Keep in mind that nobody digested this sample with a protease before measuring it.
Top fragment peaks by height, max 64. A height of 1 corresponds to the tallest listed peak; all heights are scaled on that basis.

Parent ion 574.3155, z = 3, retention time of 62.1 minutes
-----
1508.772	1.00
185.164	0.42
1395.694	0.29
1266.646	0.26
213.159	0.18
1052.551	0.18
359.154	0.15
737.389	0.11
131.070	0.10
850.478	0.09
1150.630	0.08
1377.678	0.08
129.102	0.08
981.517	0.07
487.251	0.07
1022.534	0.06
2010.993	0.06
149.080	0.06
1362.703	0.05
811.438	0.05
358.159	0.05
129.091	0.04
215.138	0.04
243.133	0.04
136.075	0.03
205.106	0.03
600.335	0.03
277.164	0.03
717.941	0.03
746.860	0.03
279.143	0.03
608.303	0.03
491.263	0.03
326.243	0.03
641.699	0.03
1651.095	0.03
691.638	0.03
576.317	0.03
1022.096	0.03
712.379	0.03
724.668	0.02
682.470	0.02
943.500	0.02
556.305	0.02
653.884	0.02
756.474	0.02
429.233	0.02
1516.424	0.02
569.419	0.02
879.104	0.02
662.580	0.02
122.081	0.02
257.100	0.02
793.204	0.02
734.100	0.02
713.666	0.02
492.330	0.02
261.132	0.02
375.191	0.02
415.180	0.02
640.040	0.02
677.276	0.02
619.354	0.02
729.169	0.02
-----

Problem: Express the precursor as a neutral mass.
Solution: Taking the proton mass 1.00728 off the m/z and then multiplying by 3 gives 1719.925 Da.

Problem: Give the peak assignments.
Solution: 359.154 (y3 +PDQ); 487.251 (y4 +K); 600.335 (y5 +I); 737.389 (y6 +H); 850.478 (y7 +L); 981.517 (y8 +M); 491.263 (y8(2+)); 1052.551 (y9 +A); 576.317 (y10(2+) +V); 1266.646 (y11 +D); 1395.694 (y12 +E); 1508.772 (y13 +L); 811.438 (y14(2+) +I); 213.159 (b2 +VI); 326.243 (b3 +L); 1377.678 (y12-18); 185.164 (a2); 215.138 (int. LE-28); 243.133 (int. LE); 358.159 (int. LED); 415.180 (int. EDVA); 492.330 (int. LHIK)

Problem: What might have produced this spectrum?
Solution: VILEDVAMLHIKPDQ
Posterior probability: 99%
Other contenders: -

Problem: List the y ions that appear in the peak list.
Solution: y3, y4, y5, y6, y7, y8, y9, y10, y11, y12, y13 and y14.